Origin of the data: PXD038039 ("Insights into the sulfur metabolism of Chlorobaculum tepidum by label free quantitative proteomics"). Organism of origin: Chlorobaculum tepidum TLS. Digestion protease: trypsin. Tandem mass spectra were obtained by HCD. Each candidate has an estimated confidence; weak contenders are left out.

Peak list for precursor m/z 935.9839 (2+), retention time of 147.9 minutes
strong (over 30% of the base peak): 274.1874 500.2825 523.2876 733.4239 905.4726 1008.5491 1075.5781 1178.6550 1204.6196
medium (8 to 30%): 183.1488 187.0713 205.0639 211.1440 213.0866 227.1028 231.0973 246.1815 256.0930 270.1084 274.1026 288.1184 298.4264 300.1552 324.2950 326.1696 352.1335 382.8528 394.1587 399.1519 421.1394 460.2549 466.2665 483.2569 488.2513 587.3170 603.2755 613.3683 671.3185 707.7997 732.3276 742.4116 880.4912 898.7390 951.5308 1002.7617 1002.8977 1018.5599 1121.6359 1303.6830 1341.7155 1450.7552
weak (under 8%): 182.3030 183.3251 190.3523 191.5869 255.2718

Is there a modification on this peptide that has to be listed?
No modification to report.

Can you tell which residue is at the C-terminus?
Lysine, K.

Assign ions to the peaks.
  246.1815 y2
  270.1084 GET-H2O internal
  288.1184 GET internal
  300.1552 b3
  394.1587 TEY internal
  466.2665 y4
  488.2513 PIGGY internal
  523.2876 y5
  587.3170 PIGGYV internal
  733.4239 y7
  880.4912 y8
  951.5308 y9
  1008.5491 y10
  1121.6359 y11
  1178.6550 y12
  1341.7155 y13

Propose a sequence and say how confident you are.
IGETEYGIGAFPIGGYVK (0.99)
Probable co-eluting peptide: DTGM(+15.99)FVEGIYEIPEVR, 2+, precursor 935.95. Ions: b3 274.1026, y2 274.1874, b4 421.1394, y4 500.2825, y5 613.3683, y6 742.4116, y7 905.4726, y8 1018.5599, y9 1075.5781, y10 1204.6196, y11 1303.6830, y12 1450.7552